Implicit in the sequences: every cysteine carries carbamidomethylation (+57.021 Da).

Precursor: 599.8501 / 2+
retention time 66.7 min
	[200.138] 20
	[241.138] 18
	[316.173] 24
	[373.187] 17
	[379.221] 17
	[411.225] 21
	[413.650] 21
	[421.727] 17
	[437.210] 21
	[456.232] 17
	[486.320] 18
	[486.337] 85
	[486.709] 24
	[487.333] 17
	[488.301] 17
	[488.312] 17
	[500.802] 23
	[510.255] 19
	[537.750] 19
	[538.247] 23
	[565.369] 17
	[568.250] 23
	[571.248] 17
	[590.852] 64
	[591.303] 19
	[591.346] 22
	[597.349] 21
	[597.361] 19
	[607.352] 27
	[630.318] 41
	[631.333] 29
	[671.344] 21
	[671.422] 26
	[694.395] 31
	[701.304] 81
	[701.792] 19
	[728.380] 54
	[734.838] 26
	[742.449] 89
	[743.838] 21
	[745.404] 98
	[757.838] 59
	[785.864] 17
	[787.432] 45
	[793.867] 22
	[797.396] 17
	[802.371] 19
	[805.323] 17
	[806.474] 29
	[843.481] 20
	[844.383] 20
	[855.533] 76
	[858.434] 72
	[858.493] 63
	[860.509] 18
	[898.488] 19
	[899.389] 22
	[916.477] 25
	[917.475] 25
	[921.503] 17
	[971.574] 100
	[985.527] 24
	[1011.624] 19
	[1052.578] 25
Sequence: QVILQELLDK (99%)
PTMs: none | Elemental formula: C54H95N13O17 | Monoisotopic mass: 1197.6969 Da | Error: -9.4 ppm | Explained intensity: 25% | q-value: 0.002 | Organism: Homo sapiens
Peak annotations: y8 971.574 | y6 745.404 | parent-H2O^2 590.852 | y7 858.493 | y6-NH3 728.380 | b7-H2O 806.474 | b9 1052.578 | parent-NH3^2 591.346 | a2 200.138 | y4 488.312

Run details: Source species: Homo sapiens. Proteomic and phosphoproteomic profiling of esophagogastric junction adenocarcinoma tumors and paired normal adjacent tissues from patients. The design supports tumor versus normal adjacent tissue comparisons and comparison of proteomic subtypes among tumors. Recorded for this sample: material: esophagogastric junction tissue. Protein digestion was performed with trypsin. The experiment used autoflex as its mass spectrometer.